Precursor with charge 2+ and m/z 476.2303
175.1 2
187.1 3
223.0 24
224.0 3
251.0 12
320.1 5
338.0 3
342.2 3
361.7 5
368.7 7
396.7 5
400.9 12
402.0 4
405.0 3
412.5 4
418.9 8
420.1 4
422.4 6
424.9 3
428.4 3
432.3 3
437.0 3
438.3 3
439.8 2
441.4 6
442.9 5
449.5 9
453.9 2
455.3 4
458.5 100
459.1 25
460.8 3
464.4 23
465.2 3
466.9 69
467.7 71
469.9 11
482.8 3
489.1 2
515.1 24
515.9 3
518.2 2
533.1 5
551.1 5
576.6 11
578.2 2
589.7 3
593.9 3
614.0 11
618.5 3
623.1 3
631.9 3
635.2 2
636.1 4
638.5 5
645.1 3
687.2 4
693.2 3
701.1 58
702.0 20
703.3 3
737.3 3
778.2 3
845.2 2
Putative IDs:
  SYSVNPER [very high, 98%]
Molecular formula: C40H62N12O15 | Source protein: Uncharacterized protein (KP509_26G047300, A0A8T2RKF7) | Protein's organism: Ceratopteris richardii
Annotated peaks: 466.9 = prec-H2O^2, 701.1 = y6, 515.1 = y4, 223.0 = a2, 702.0 = y6 iso1, 251.0 = b2, 400.9 = y3, 614.0 = y5, 418.9 = b4-H2O, 551.1 = b5, 533.1 = b5-H2O, 402.0 = y3 iso1, 338.0 = b3, 437.0 = b4, 515.9 = y4 iso1

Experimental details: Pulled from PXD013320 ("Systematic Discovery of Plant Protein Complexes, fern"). Sample organism: Ceratopteris richardii. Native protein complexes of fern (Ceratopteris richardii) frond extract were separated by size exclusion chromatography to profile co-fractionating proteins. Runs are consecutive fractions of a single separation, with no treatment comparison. The sample: run type: fraction series; material: frond extract; extract: native extract, size exclusion chromatography. Proteins were proteolysed with trypsin. The mass spectrometer used for acquisition was Orbitrap Fusion. MS2 resolution: low (0.5 m/z tolerance).